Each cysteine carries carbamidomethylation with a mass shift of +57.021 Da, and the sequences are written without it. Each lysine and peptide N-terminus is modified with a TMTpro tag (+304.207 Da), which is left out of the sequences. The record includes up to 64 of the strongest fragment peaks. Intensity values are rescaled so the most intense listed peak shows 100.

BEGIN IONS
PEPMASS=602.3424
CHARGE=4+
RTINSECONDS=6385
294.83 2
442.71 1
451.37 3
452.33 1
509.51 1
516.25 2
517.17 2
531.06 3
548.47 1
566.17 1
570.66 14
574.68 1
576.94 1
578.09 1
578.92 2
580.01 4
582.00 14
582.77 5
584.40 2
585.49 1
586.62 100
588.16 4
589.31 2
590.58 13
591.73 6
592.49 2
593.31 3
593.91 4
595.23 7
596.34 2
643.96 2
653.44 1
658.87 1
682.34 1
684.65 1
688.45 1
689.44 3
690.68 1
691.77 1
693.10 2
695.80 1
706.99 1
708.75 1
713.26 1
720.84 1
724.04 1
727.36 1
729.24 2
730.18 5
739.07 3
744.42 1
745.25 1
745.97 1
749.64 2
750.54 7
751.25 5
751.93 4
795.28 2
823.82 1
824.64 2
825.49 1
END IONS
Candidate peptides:
1) FKM[Oxidation]PSM[Oxidation]NIQTHK (prob. 90%)
PTMs: oxidation on M3 and oxidation on M6
Elemental formula: C88[13C]21H179N21[15N]6O28S2
Calculated monoisotopic mass: 2405.3381 Da
Cleavages seen: 3 of 11
Protein match: Neuroblast differentiation-associated protein AHNAK (AHNAK, Q09666)
Position in protein: 1567-1578
Species: Homo sapiens
Precursor neutral mass: 2405.340 Da
Order taken from the database: F1-N7, I8-Q9, T10-H11
Matched peaks: 451.37 (y1), 689.44 (y3), 739.07 (b7++)

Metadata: The sample material stems from Homo sapiens. Recorded for this sample: strain: HEK293A; material: cells; extract: streptavidin pulldown of biotinylated proteins; multiplexed conditions: Galphaq(Q209L)-TurboID, Galphaq(wild type)-TurboID, TurboID-CaaX control. Enzyme used for proteolysis: trypsin. Spectra from Orbitrap Fusion, fragmentation method CID. Fragments were measured at unit resolution, so match them within 0.5 m/z.